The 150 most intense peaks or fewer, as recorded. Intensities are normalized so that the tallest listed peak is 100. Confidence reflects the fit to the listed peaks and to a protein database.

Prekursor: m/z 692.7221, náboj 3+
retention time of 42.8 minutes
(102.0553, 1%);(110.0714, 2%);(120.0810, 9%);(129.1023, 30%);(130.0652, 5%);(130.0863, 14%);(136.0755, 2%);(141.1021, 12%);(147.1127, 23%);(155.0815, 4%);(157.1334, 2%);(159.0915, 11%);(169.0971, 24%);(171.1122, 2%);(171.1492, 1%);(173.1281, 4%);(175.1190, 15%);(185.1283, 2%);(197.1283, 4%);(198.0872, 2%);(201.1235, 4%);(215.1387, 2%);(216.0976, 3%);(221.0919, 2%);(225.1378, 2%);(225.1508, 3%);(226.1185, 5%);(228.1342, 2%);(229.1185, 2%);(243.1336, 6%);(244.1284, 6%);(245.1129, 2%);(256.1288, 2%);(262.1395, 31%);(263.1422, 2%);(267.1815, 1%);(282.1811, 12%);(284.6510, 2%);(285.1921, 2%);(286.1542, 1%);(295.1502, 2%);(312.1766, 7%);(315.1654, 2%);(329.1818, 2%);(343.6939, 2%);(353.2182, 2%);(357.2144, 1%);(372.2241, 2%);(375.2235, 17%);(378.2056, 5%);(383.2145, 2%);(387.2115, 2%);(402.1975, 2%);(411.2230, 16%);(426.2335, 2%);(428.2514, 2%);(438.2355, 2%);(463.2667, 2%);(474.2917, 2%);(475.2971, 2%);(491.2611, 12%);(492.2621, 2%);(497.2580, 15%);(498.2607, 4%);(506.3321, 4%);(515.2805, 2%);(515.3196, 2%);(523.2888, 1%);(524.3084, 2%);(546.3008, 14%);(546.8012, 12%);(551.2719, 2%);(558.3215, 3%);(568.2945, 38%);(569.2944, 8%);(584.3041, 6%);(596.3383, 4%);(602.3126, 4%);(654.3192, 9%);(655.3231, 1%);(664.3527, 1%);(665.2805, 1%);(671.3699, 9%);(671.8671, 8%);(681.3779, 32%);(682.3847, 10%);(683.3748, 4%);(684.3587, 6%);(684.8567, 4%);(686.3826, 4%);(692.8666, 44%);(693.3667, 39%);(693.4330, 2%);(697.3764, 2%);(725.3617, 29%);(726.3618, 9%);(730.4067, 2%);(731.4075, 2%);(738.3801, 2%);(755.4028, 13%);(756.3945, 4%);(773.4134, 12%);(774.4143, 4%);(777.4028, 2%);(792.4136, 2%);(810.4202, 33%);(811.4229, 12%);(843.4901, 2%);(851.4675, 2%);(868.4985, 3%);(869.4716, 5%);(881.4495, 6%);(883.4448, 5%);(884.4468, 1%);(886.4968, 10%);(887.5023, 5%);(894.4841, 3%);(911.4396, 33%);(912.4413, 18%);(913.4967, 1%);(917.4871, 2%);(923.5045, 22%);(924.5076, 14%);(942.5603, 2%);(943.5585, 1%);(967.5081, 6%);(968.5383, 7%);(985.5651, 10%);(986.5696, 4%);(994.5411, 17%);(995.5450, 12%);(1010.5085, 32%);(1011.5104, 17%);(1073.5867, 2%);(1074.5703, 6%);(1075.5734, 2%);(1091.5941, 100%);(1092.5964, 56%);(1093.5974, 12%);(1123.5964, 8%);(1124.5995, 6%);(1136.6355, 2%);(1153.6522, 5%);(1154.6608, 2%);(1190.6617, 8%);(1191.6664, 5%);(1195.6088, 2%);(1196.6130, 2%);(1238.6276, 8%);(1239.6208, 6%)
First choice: [+43.0058]-KISSVQSIVPALEIANAHR [85%]
PTMs: carbamylation on the N-terminus
Chemical formula: C90H154N28O28
Monoisotopic mass: 2075.1487 Da
Mass error: -2.1 ppm
Explained intensity: 54%
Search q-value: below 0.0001
Protein's organism: Mus musculus
Peak annotations: y10 1091.5941, y10 isotope 1092.5964, y5 568.2945, y7 810.4202, y6 681.3779, PA internal 169.0971, y8 923.5045, y9 994.5411, PALE internal 411.2230, y1 175.1190, y4 497.2580, y10++ 546.3008, y8 isotope 924.5076, b7-H2O 755.4028, PA-CO internal 141.1021, y10++ isotope 546.8012, y10 2nd isotope 1093.5974, y7 isotope 811.4229, PAL internal 282.1811, b7 773.4134, y9 isotope 995.5450, b9 985.5651, b8 886.4968, y6 isotope 682.3847, y11 1190.6617, y5 isotope 569.2944, y2 312.1766, b9-NH3 968.5383, y10-NH3 1074.5703, LE internal 243.1336, b8-NH3 869.4716, b8 isotope 887.5023, y11 isotope 1191.6664, b7-H2O++ 378.2056, b11 1153.6522, IS internal 201.1235, b6 686.3826, b7-NH3 756.3945, y4 isotope 498.2607, b9 isotope 986.5696, VP internal 197.1283, IS-CO internal 173.1281, b7 isotope 774.4143, QS internal 216.0976, b5 558.3215, AL-CO internal 157.1334, y7-H2O 792.4136, LE-CO internal 215.1387, QS-H2O internal 198.0872, VQSI internal 428.2514, b11 isotope 1154.6608, H immonium 110.0714, y10-H2O 1073.5867, b7++ 387.2115, VQ internal 228.1342, b6++ 343.6939, PALEI internal 524.3084, QSI internal 329.1818, SVQ internal 315.1654, b3 372.2241, b2 285.1921, y3 383.2145, SSVQ internal 402.1975, y5-NH3 551.2719, b11-NH3 1136.6355, y10-NH3 isotope 1075.5734, AL internal 185.1283, y5++ 284.6510, y2-NH3 295.1502, b2-H2O 267.1815, y6-NH3 664.3527, E immonium 102.0553

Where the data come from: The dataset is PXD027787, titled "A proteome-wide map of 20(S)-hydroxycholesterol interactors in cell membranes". The sample comes from Mus musculus. Sample details: strain: NIH3T3; material: cell lysate; extract: biotinylated 20(S)-hydroxycholesterol probe pulldown. Cleaved with trypsin. The fragmentation method was HCD.